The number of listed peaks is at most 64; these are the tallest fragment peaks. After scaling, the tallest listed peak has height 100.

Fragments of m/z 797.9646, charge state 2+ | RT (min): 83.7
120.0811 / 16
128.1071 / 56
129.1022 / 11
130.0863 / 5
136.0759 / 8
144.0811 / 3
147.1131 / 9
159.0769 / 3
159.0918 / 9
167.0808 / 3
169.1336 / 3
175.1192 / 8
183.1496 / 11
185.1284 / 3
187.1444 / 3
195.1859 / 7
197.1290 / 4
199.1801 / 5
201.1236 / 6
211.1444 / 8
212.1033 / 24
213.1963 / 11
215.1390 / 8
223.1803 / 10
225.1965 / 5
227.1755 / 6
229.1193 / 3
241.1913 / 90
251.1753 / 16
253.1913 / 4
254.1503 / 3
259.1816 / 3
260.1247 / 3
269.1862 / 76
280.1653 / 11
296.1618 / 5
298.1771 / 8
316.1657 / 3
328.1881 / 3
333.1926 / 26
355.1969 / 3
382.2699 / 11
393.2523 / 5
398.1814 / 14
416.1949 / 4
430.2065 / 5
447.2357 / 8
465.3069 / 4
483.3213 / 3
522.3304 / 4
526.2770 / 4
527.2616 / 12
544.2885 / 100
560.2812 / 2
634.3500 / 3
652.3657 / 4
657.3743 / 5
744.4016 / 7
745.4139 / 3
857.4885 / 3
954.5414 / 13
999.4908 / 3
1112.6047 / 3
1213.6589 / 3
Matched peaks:
m/z 147.1131: y1
m/z 333.1926: y2
m/z 447.2357: y3
m/z 544.2885: y4
m/z 657.3743: y5
m/z 744.4016: y6
m/z 857.4885: y7
m/z 954.5414: y8
m/z 1112.6047: y10
m/z 1213.6589: y11
m/z 269.1862: b2
m/z 382.2699: b3
m/z 483.3213: b4
m/z 129.1022: y1-H2O
m/z 130.0863: y1-NH3
m/z 316.1657: y2-NH3
m/z 430.2065: y3-NH3
m/z 526.2770: y4-H2O
m/z 527.2616: y4-NH3
m/z 251.1753: b2-H2O
m/z 465.3069: b4-H2O
m/z 522.3304: b5-H2O
m/z 128.1071: a1
m/z 241.1913: a2
m/z 159.0769: internal TG
m/z 183.1496: internal PL-CO
m/z 187.1444: internal LT-CO
m/z 197.1290: internal LT-H2O
m/z 199.1801: internal LL-CO
m/z 201.1236: internal LS
m/z 211.1444: internal PL
m/z 212.1033: internal PN
m/z 215.1390: internal LT
m/z 227.1755: internal LL
m/z 260.1247: internal TGT
m/z 280.1653: internal PLS-H2O
m/z 298.1771: internal PLS
m/z 398.1814: internal PNW
m/z 159.0918: imm. W
Putative peptide: (ac)-ILLTGTPLSIPNWK - 90%
Modifications: acetylation on the N-terminus
Mass error: +1.0 ppm
Explained intensity: 83%
Bonds covered: 11 of 13
From protein: (R)-2-hydroxyglutaryl-CoA dehydratase, beta subunit, putative (TDE_0389, Q73QQ4)
Order not fixed by the main ion series: I1-L2, G5-T6

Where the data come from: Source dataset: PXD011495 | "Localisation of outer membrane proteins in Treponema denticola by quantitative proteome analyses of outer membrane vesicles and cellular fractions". Sample source (organism): Treponema denticola ATCC 35405. Recorded for this sample: strain: ATCC 35405. Proteins were subjected to digestion with trypsin. For these measurements the instrument was Q Exactive and fragmentation was done by HCD.